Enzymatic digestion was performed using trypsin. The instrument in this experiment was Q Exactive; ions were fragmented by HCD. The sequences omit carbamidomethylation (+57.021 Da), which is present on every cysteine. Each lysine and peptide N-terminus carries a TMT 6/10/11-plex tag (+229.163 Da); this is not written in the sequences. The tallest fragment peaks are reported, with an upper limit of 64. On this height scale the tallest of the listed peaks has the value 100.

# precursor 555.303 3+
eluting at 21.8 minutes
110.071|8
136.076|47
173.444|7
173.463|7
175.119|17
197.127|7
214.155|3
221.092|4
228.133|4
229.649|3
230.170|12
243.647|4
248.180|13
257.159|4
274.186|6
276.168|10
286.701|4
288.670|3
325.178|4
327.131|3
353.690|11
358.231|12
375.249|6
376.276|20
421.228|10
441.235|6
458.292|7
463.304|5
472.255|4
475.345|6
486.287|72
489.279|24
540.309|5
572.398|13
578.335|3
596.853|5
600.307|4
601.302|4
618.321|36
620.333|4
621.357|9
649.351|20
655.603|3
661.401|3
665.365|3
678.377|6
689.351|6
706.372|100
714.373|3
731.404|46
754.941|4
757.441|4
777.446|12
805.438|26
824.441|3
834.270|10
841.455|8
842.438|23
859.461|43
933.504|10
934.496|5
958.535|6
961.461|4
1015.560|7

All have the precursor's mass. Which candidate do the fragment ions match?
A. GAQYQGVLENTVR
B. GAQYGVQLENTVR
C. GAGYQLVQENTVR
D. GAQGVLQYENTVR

It is B, GAQYGVQLENTVR.

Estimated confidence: confident
Annotation: 706.372 b5 | 486.287 b3 | 136.076 imm. Y | 731.404 y6 | 859.461 y7 | 618.321 y5 | 805.438 b6 | 489.279 y4 | 842.438 y7-NH3 | 649.351 b4 | 175.119 y1 | 230.170 tag ion | 358.231 b2 | 777.446 a6 | 933.504 b7 | 421.228 y7-H2O^2+ | 621.357 a4 | 841.455 y7-H2O | 458.292 a3 | 1015.560 y9 | 958.535 y8 | 689.351 y12^2+ | 678.377 a5 | 274.186 y2 | 472.255 y4-NH3 | 601.302 y5-NH3 | 600.307 y5-H2O | 257.159 y2-NH3 | 228.133 internal-VQ | 221.092 internal-YG | 714.373 y6-NH3